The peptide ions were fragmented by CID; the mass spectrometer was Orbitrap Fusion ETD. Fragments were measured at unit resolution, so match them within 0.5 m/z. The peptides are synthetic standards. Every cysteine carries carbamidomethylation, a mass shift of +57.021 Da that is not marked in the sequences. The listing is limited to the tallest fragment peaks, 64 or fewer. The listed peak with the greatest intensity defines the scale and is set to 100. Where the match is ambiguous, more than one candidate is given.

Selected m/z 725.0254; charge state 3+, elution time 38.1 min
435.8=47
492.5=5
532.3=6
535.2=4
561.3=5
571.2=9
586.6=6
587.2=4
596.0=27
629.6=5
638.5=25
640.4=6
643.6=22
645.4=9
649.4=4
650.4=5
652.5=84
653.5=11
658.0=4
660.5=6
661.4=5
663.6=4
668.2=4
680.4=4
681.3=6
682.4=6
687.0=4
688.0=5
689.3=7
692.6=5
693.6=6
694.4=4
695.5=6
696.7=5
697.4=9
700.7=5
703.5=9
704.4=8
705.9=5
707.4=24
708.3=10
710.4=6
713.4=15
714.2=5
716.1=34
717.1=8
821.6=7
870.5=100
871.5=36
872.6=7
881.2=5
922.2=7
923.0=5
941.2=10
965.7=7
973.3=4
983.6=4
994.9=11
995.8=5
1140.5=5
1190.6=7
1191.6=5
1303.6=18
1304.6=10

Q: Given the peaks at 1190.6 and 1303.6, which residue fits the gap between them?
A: The spacing comes out at 113.0. That corresponds to leucine or isoleucine (L/I), residue mass 113.1.

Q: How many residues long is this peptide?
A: Length: 18 residues.

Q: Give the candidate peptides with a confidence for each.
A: YEYAREGYSALPQLDIER - 0.99

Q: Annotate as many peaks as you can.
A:
- 532.3: y4
- 571.2: y10++
- 596.0: b10++
- 643.6: b11-H2O++
- 645.4: y5
- 652.5: b11++
- 681.3: y12++
- 821.6: b14++
- 870.5: y7
- 871.5: y7 iso1
- 941.2: y16++
- 983.6: y8
- 1190.6: b10
- 1191.6: b10 iso1
- 1303.6: b11

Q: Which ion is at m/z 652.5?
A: You are looking at b11++ at m/z 652.5, which corresponds to the first 11 residues (YEYAREGYSAL), charge 2+.